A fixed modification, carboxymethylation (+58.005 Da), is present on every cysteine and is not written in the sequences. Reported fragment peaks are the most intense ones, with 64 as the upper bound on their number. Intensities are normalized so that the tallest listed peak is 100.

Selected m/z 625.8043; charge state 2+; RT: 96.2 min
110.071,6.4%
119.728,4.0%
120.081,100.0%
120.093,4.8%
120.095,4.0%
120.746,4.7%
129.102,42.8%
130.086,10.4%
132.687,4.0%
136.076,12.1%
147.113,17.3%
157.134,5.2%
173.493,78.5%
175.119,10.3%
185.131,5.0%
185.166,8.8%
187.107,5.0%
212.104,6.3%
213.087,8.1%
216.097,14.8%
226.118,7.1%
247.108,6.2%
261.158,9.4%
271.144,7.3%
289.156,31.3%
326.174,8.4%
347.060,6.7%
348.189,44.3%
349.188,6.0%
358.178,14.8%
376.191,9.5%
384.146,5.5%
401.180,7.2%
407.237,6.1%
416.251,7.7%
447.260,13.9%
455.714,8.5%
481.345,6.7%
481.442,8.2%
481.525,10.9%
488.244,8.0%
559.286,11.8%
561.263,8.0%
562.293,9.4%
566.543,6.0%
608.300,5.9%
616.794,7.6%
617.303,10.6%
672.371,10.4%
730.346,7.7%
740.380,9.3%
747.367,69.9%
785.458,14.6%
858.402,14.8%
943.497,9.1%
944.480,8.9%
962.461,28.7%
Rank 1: (fo)-LFSQGQDVSNK
P(correct): 90%
Mass error: +0.1 ppm
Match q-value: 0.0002
Measured neutral mass: 1249.594 Da
Order not shown by the fragments: L1-F2
Fragment annotation:
110.071,6.4% [?]
119.728,4.0% [?]
120.081,100.0% [imm(F)]
120.093,4.8% [?]
120.095,4.0% [?]
120.746,4.7% [?]
129.102,42.8% [y1-18]
130.086,10.4% [y1-17]
132.687,4.0% [?]
136.076,12.1% [?]
147.113,17.3% [y1]
157.134,5.2% [?]
173.493,78.5% [?]
175.119,10.3% [?]
185.131,5.0% [?]
185.166,8.8% [?]
187.107,5.0% [int(VS)]
212.104,6.3% [?]
213.087,8.1% [?]
216.097,14.8% [int(SQ)]
226.118,7.1% [?]
247.108,6.2% [?]
261.158,9.4% [y2]
271.144,7.3% [b2-18]
289.156,31.3% [b2]
326.174,8.4% [?]
347.060,6.7% [?]
348.189,44.3% [y3]
349.188,6.0% [?]
358.178,14.8% [b3-18]
376.191,9.5% [b3]
384.146,5.5% [?]
401.180,7.2% [int(SQGQ)]
407.237,6.1% [?]
416.251,7.7% [?]
447.260,13.9% [y4]
455.714,8.5% [?]
481.345,6.7% [?]
481.442,8.2% [?]
481.525,10.9% [?]
488.244,8.0% [?]
559.286,11.8% [?]
561.263,8.0% [b5]
562.293,9.4% [y5]
566.543,6.0% [?]
608.300,5.9% [?]
616.794,7.6% [parent-18^2+]
617.303,10.6% [parent-17^2+]
672.371,10.4% [?]
730.346,7.7% [y7-17]
740.380,9.3% [?]
747.367,69.9% [y7]
785.458,14.6% [?]
858.402,14.8% [y8-17]
943.497,9.1% [?]
944.480,8.9% [?]
962.461,28.7% [y9]

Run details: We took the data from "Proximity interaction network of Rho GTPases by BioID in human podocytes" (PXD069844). The biological source of the sample is Homo sapiens. Sample conditions: material: immortalized podocytes, streptavidin pulldown; treatment: BioID bait Cdc42; genotype: wild type. Proteins were digested with trypsin. Analysis was carried out on Orbitrap Fusion.